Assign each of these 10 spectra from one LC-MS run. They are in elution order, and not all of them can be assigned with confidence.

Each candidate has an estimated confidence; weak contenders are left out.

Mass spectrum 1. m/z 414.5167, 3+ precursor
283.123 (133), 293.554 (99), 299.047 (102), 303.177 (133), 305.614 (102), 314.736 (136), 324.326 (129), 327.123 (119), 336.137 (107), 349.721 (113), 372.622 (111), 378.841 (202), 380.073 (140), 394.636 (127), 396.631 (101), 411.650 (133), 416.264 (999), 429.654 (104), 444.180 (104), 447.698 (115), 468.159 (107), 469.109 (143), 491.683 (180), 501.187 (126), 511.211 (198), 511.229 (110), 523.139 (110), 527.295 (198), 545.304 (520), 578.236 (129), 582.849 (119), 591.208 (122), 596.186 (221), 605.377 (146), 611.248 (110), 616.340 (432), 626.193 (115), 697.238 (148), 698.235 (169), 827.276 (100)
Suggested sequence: LKDSEAELQR plus an iron(III) ion in place of three protons (+52.911 Da), site not determined 0.40; else something unlisted 0.60
Matched peaks: {"416.264": "y3", "545.304": "y4", "616.340": "y5", "527.295": "y4-H2O", "491.683": "y8-H2O++", "697.238": "b6", "303.177": "y2", "626.193": "b5"}

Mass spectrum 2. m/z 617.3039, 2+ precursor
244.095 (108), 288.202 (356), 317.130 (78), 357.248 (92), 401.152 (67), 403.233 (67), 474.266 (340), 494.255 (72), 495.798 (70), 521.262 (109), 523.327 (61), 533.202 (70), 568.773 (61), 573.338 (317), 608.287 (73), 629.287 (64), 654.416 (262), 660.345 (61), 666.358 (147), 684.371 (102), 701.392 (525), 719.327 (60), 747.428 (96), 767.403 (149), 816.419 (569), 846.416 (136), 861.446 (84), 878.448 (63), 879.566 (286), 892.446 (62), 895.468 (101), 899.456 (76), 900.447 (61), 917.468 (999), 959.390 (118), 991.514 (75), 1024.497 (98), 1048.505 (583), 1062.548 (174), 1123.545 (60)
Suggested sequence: GQMTDQVADLR 0.99
PTMs: none
Matched peaks: {"917.468": "y8", "1048.505": "y9", "816.419": "y7", "701.392": "y6", "288.202": "y2", "474.266": "y4", "573.338": "y5", "684.371": "y6-NH3", "317.130": "b3", "899.456": "y8-H2O", "608.287": "precursor-H2O++", "533.202": "b5", "401.152": "b4-NH3", "403.233": "y3", "900.447": "y8-NH3"}

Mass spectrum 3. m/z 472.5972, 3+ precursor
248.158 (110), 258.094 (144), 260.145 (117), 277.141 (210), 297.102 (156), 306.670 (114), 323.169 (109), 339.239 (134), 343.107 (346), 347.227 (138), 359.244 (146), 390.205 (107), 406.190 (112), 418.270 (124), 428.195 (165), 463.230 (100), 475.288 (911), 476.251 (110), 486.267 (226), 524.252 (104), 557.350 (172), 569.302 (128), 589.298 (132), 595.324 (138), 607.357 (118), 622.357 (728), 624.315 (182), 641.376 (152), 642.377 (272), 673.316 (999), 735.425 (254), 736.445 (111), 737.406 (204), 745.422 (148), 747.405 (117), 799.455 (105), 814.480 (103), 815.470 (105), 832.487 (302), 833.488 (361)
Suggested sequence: GQ(-nh3)C(pam)IKPLFGAVTK 0.70; else something unlisted 0.30
Matched peaks: {"475.288": "y5", "622.357": "y6", "343.107": "b3", "832.487": "y8", "347.227": "y3", "339.239": "IKP internal", "418.270": "y4", "248.158": "y2", "815.470": "y8-NH3", "814.480": "y8-H2O"}

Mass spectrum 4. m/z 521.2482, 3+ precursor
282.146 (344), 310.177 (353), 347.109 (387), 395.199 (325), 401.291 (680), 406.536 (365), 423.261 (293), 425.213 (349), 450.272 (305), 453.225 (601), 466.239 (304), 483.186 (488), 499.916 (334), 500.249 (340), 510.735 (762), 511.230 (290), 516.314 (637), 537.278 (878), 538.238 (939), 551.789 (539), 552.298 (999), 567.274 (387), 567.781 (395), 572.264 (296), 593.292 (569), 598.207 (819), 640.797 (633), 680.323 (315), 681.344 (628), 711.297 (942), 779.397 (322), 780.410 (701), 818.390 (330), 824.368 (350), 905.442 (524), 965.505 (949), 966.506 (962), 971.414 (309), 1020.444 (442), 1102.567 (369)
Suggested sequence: (pyro)-EGLM(ox)LDSHEELYK 0.70; else something unlisted 0.30
Matched peaks: {"552.298": "y4", "510.735": "y8++", "640.797": "y10++", "681.344": "y5", "453.225": "y7++", "593.292": "b6-CH4SO", "905.442": "y7", "483.186": "SHEE internal", "1020.444": "y8", "567.781": "y9++ 13C", "567.274": "y9++", "310.177": "y2", "282.146": "b3", "500.249": "precursor-CH4SO+++ 13C", "499.916": "precursor-CH4SO+++", "818.390": "y6", "680.323": "b7-CH4SO", "423.261": "y3"}

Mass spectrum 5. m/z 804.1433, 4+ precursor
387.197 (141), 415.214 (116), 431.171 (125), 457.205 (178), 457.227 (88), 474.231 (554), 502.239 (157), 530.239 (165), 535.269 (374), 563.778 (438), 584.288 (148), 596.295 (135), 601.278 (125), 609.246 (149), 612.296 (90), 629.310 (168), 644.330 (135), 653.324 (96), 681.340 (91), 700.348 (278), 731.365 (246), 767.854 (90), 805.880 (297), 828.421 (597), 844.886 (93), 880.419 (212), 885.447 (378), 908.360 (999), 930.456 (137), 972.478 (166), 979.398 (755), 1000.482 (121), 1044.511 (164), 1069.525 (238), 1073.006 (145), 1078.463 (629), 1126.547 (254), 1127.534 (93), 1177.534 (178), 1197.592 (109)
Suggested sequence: GPSGPP(ox)GPDGNKGEP(ox)GVVGAVGTAGPSGPSGLP(ox)GER 0.25; else something unlisted 0.75
Matched peaks: {"828.421": "y8", "474.231": "y4", "563.778": "y12++", "885.447": "y9", "535.269": "y11++", "1126.547": "y12", "731.365": "y7", "1069.525": "y11", "880.419": "b20++", "457.205": "y4-NH3", "972.478": "y10", "530.239": "b12-H2O++", "1044.511": "b24++", "1073.006": "b25++", "644.330": "y6", "1000.482": "b23-NH3++", "1197.592": "y13", "844.886": "b19++"}

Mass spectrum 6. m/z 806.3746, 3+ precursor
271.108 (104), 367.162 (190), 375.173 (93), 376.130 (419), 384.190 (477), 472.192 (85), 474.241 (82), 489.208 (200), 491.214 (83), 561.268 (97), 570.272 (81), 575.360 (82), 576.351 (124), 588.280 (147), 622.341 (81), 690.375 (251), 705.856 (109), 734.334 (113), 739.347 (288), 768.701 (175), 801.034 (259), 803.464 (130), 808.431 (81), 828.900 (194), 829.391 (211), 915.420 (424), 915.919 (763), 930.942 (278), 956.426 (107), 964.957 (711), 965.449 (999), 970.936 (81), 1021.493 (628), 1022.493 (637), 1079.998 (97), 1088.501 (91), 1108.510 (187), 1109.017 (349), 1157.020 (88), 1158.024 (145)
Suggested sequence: NSC(pam)IVC(pam)NMGHSNT(-h2o)EIDVTSLR 0.15; else NSC(pam)IVC(pam)NMGHS(-h2o)NTEIDVTSLR 0.10; else NSC(pam)IVC(pam)NMGHSNTE(-h2o)IDVTSLR 0.10; else something unlisted 0.65
These differ only in where the modification sits.
Matched peaks (best match): {"915.919": "y16++ 13C", "964.957": "y17++", "1021.493": "y18++", "915.420": "y16++", "376.130": "b3", "1109.017": "y19++ 13C", "739.347": "y19+++", "690.375": "y6", "489.208": "b4", "1108.510": "y19++", "588.280": "b5", "803.464": "y7", "705.856": "y13++", "956.426": "y17-NH3++", "375.173": "SC(pam)I internal", "472.192": "b4-NH3", "474.241": "SC(pam)IV internal", "575.360": "y5", "570.272": "b5-H2O"}

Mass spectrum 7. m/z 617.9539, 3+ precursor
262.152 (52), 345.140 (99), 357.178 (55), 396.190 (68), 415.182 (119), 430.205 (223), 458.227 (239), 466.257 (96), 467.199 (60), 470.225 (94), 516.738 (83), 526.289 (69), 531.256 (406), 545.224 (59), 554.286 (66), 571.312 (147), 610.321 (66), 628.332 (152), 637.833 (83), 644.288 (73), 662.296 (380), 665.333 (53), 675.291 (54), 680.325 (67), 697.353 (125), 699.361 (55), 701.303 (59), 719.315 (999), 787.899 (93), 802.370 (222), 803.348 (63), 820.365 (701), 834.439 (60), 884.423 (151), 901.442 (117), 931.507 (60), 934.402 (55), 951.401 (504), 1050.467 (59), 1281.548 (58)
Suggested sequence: ITENIGC(pam)VMTGMTAD(-h2o)SR 0.75; else ITENIGC(pam)VMTGMTADS(-h2o)R 0.05; else something unlisted 0.20
These differ only in where the modification sits.
Matched peaks (best match): {"719.315": "y7", "820.365": "y8", "951.401": "y9", "531.256": "y5", "662.296": "y6", "458.227": "b4", "430.205": "y4", "802.370": "b7", "628.332": "b6", "884.423": "b8-NH3", "571.312": "b5", "901.442": "b8", "345.140": "TEN internal", "516.738": "y10-H2O++", "644.288": "y6-H2O", "554.286": "b5-NH3", "610.321": "b6-H2O", "803.348": "y8-NH3", "467.199": "y9-H2O++", "701.303": "y7-H2O", "1050.467": "y10", "1281.548": "y12", "357.178": "ENI internal", "262.152": "y2"}

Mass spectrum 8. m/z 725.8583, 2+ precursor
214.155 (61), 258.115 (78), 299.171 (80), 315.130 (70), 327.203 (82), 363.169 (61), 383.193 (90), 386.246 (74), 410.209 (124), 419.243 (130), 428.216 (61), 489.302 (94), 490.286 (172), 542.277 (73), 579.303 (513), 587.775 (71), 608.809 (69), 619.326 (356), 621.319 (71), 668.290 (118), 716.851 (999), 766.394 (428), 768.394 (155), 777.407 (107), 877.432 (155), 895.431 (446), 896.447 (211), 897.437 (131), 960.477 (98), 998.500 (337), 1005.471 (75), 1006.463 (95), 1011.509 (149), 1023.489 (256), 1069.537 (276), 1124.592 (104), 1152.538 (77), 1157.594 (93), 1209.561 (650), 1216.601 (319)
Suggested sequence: QIGEQEFEALMR 0.99
PTMs: none
Matched peaks: {"716.851": "precursor-H2O++", "1209.561": "y10", "895.431": "y7", "766.394": "y6", "619.326": "y5", "1023.489": "y8", "490.286": "y4", "877.432": "y7-H2O", "419.243": "y3", "410.209": "b4-H2O", "668.290": "b6-NH3", "1006.463": "y8-NH3", "299.171": "b3", "1152.538": "y9", "1005.471": "y8-H2O", "315.130": "GEQ internal", "214.155": "a2", "428.216": "b4"}

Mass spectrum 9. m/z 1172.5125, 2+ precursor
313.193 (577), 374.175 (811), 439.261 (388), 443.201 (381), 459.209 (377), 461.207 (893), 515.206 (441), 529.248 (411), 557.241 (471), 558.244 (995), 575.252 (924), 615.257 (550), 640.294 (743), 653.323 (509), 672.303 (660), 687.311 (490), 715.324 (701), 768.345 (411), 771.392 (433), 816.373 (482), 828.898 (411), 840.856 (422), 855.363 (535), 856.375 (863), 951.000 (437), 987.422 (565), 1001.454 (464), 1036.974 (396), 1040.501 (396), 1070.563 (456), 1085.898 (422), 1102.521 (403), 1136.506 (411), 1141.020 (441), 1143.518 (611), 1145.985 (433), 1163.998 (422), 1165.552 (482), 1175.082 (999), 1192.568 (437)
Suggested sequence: (fo)-MTLSNPSELDELMSEEAYEK 0.40; else something unlisted 0.60
Matched peaks: {"575.252": "b5", "461.207": "b4", "374.175": "b3", "672.303": "b6", "855.363": "y7", "557.241": "b5-H2O", "1001.454": "b9", "1163.998": "precursor-NH3++", "768.345": "y6", "443.201": "b4-H2O"}

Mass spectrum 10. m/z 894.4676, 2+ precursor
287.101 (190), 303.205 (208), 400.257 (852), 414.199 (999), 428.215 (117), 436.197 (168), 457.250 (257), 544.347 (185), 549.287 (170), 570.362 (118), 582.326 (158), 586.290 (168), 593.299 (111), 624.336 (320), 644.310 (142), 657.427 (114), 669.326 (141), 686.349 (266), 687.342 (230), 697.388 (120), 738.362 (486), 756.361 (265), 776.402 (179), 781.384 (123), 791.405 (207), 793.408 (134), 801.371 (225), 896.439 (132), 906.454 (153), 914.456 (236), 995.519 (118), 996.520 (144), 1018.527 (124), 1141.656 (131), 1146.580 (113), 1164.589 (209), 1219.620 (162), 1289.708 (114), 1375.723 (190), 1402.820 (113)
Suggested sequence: FSTSGLSISGLNPLPNPS 0.60; else something unlisted 0.40
Matched peaks: {"414.199": "y4", "624.336": "y6", "1164.589": "b12", "996.520": "y10 13C", "793.408": "b8", "995.519": "y10", "1146.580": "b12-H2O", "593.299": "b6"}

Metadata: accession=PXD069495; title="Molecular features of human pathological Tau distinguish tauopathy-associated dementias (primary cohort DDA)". Origin (species): Homo sapiens. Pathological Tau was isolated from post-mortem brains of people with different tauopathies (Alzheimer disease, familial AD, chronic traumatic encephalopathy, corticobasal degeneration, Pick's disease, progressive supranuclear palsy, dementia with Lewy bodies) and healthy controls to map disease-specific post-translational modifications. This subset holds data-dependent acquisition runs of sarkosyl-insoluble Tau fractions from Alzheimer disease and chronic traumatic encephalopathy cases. Recorded for this sample: material: cerebral cortex; clinical group: Alzheimer disease; extract: sarkosyl-insoluble fraction. The protease used was trypsin. Mass spectrometer: timsTOF Pro.